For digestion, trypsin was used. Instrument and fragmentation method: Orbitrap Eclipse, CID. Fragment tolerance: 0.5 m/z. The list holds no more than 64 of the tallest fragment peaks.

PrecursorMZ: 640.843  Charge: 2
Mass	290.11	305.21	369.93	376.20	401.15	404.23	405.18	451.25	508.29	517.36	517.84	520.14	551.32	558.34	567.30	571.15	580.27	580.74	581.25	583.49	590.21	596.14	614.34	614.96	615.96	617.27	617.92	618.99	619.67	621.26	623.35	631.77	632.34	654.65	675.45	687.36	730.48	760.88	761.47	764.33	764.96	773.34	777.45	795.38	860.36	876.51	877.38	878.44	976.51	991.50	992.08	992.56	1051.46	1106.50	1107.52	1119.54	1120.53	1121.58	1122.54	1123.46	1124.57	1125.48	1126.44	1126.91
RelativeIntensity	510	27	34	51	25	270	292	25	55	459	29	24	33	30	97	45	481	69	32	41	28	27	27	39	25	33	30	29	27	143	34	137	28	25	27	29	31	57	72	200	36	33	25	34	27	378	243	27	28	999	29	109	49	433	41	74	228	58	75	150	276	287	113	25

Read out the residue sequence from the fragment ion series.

With m/z 640.843 and charge 2+, the precursor has a neutral mass of 1279.671 Da.

The y series goes from the C-terminus, and its starting value is water plus a proton (19.018):
y2 290.11: +271.09 = possibly D + R (order not shown)
y3 405.18: +115.07 = D
y4 520.14: +114.96 = D
y6 764.33: +244.19 = possibly D + E, or F + P, or L/I + M, or M(+15.99) + P (order not shown)
y7 877.38: +113.05 = L/I
Spacing between the final y ion and MH+: 403.30 = V with the terminal +304.21

b ions: N-terminus first, starting mass one proton (1.007):
b1 404.23: +403.22 = V with the terminal +304.21
b2 517.36: +113.13 = L/I
b3 614.34: +96.98 = P
b4 761.47: +147.13 = F
b5 876.51: +115.04 = D
b6 991.50: +114.99 = D
b7 1106.50: +115.00 = D
From the end of the b ladder to the whole peptide (MH+, less water): 156.17 = R

The match is (tmtpro)-VIPFDDDR (calculated mass 1279.673 Da). Telling L from I takes more than these masses.

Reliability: confident
Assigned peaks:
- 991.50: b6
- 290.11: y2
- 517.36: b2
- 1106.50: b7
- 876.51: b5
- 405.18: y3
- 404.23: b1
- 877.38: y7
- 764.33: y6
- 631.77: precursor-H2O^2
- 761.47: b4
- 376.20: a1
- 1107.52: b7 iso1
- 614.34: b3
- 860.36: y7-NH3
- 878.44: y7 iso1
- 520.14: y4